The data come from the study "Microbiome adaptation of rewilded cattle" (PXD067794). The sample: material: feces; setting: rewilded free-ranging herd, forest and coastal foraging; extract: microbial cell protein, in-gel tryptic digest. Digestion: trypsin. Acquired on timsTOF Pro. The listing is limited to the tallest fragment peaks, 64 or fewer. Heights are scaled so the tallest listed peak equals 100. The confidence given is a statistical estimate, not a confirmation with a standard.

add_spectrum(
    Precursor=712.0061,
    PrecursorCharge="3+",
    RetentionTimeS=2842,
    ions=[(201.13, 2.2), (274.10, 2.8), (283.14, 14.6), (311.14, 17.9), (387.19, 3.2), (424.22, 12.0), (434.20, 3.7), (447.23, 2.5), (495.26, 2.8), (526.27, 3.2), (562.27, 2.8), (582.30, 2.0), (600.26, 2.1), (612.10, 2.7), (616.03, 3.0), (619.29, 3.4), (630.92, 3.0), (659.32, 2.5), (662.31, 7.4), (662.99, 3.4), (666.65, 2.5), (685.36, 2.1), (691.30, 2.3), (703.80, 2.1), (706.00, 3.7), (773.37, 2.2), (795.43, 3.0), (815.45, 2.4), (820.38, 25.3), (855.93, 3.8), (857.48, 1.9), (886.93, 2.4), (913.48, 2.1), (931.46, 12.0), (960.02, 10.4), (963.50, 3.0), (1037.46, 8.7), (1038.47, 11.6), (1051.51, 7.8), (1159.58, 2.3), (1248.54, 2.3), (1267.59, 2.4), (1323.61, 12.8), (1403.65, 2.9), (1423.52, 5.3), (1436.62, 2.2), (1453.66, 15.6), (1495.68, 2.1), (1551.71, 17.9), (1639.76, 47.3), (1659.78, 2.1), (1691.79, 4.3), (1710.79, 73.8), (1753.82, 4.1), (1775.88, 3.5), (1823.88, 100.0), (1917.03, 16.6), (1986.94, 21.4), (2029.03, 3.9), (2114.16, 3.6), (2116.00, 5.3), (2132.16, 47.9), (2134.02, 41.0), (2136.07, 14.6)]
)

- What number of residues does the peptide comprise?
  19 residues long.

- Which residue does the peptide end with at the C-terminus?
  It is arginine (R).

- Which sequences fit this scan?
    FYLASVESADFKNAAEESR | 0.99

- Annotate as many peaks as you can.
  internal-SAD (274.10), a2 (283.14), b2 (311.14), internal-ASVE (387.19), b3 (424.22), b4 (495.26), b5 (582.30), y11(2+) (619.29), y6 (662.31), precursor-18(3+) (706.00), y15(2+) (820.38), y9 (1051.51), y13-17 (1436.62), y13 (1453.66), y15 (1639.76), y16 (1710.79), y17 (1823.88), y18 (1986.94), precursor (2134.02)

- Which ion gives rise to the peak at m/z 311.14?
  m/z 311.14 is b2: the first 2 residues (FY), charge 1+.

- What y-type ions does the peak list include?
  y6, y9, y11, y13, y15, y16, y17 and y18.